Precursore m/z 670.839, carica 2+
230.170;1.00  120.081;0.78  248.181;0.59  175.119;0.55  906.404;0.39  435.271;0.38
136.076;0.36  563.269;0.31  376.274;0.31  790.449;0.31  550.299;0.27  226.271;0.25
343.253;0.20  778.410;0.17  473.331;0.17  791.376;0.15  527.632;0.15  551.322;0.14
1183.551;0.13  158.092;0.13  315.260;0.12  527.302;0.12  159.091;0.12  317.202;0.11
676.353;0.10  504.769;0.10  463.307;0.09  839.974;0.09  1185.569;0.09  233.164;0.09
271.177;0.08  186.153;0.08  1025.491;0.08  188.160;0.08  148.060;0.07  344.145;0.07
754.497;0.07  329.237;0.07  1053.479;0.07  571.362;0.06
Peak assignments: immonium F (120.081), y1-NH3 (158.092), y1 (175.119), tag ion (230.170), y2-NH3 (271.177), b1 (317.202), int(DID) (344.145), y3 (435.271), y4 (550.299), b3 (563.269), b4 (676.353), y6 (778.410), b5 (791.376), b6 (906.404), b7 (1053.479)
First choice: [+229.1629]-SMDIDDFIR, almost certain
Elemental formula: C55[13C]4H94N13[15N]O19S
Calculated mass: 1339.6645 Da
Matched intensity: 54%
Bonds covered: 7 of 8
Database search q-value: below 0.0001
Organism: Homo sapiens

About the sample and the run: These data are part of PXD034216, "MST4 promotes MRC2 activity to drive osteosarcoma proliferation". The sample was taken from Homo sapiens. Recorded for this sample: strain: SaOS-2; material: osteosarcoma cells; tmt mix: MST4 overexpression and empty vector control, three replicates each. Enzyme: trypsin. The peptide ions were fragmented by HCD; the mass spectrometer was Orbitrap Fusion.